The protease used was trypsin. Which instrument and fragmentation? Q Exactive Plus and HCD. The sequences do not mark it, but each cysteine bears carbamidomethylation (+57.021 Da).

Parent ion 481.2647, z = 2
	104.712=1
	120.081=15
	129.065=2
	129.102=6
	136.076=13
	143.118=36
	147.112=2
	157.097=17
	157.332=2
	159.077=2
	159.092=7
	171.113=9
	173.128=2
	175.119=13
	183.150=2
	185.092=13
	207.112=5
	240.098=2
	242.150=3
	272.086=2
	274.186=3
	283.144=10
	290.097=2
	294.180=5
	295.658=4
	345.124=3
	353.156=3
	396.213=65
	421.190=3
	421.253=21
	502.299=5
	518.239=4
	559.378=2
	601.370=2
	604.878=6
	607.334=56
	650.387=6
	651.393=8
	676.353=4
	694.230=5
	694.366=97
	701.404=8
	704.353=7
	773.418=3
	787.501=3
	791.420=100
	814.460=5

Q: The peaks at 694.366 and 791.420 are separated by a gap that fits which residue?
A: Spacing 97.054 -> proline (P), residue mass 97.053.

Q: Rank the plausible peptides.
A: {"AVPSWFVR": 0.99}

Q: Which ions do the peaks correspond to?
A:
y6+: 791.42
y5+: 694.37
y6++: 396.21
y4+: 607.33
a2+: 143.12
y3+: 421.25
int PS-CO: 157.10
Imm-F: 120.08
int PS: 185.09
y1+: 175.12
b2+: 171.11
Imm-W: 159.09
int PSWF: 518.24
y5-H2O+: 676.35
y4-NH3++: 295.66
y2+: 274.19

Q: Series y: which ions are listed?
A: y1, y2, y3, y4, y5 and y6.

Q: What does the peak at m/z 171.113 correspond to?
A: The peak at m/z 171.113 comes from b2+, that is, the first 2 residues (AV), charge 1+.